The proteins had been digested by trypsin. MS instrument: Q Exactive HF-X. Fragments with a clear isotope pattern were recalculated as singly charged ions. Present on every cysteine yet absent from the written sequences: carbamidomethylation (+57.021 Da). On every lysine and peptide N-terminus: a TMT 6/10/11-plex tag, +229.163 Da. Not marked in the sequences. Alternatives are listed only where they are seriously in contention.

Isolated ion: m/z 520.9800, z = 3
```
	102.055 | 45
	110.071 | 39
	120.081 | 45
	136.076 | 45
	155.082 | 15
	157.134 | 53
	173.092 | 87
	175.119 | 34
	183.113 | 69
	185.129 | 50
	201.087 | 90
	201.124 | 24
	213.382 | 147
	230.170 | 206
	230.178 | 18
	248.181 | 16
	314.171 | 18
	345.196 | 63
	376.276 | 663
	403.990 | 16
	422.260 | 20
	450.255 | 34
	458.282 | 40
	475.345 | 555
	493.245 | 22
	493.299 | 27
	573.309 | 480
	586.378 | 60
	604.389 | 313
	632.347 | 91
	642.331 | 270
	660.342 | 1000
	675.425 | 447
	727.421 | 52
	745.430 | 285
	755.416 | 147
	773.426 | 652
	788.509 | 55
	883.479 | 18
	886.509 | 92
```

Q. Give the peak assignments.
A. y1 = 376.276 | y2 = 475.345 | y3 = 604.389 | y4 = 675.425 | y5 = 788.509 | b1 = 345.196 | b2 = 458.282 | b3 = 573.309 | b4 = 660.342 | b5 = 773.426 | b6 = 886.509 | y3-H2O = 586.378 | b4-H2O = 642.331 | b5-H2O = 755.416 | a4 = 632.347 | a5 = 745.430 | internal-IA-CO = 157.134 | internal-AE-CO = 173.092 | internal-SI-H2O = 183.113 | internal-IA = 185.129 | internal-AE = 201.087 | internal-SI = 201.124 | internal-IAE = 314.171 | Imm-E = 102.055 | intact tag = 230.170

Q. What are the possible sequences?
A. DLDSIIAEVK (secure)

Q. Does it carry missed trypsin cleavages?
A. Zero missed sites.